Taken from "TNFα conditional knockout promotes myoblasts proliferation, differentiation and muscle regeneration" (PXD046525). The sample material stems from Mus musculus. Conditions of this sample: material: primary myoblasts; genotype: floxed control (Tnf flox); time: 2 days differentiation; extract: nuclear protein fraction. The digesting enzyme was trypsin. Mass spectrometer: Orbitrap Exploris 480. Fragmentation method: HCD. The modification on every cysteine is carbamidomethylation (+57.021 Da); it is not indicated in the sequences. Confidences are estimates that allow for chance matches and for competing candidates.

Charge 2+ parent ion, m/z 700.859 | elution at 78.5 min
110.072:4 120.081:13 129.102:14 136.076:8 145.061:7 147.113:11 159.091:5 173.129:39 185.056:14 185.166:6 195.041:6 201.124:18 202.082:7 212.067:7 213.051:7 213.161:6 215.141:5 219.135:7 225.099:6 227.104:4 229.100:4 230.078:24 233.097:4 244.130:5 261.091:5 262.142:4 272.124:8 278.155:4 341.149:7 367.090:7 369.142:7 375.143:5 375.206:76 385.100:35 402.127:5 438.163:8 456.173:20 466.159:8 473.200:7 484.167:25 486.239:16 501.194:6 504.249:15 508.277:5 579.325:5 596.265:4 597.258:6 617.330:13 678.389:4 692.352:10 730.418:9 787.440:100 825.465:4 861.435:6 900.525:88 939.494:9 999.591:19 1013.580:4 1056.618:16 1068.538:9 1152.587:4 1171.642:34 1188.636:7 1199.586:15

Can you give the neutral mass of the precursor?
The calculation (m/z − 1.00728) × 2 returns 1399.703 Da.

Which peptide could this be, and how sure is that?
DNN[Deamidated]GVIGLLEPMK
Probability correct: 98%

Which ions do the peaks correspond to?
147.113: y1 +K
278.155: y2 +M
375.206: y3 +P
504.249: y4 +E
617.330: y5 +L
730.418: y6 +L
787.440: y7 +G
900.525: y8 +I
999.591: y9 +V
1056.618: y10 +G
1171.642: y11 +N[Deamidated]
230.078: b2 +DN
402.127: b4 +N[Deamidated]G
501.194: b5 +V
129.102: y1-H2O
486.239: y4-H2O
212.067: b2-H2O
213.051: b2-NH3
385.100: b4-NH3
484.167: b5-NH3
596.265: b6-H2O
597.258: b6-NH3
202.082: a2
473.200: a5
692.352: precursor-NH3^2+
185.166: internal VI-CO
213.161: internal VI
227.104: internal EP
229.100: internal PM
272.124: internal N[Deamidated]GV

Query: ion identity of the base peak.
m/z 787.440 is y7: the last 7 residues (GLLEPMK), charge 1+.

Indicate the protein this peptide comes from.
Regulator of chromosome condensation (Rcc1, Q8VE37), residues 148 to 160.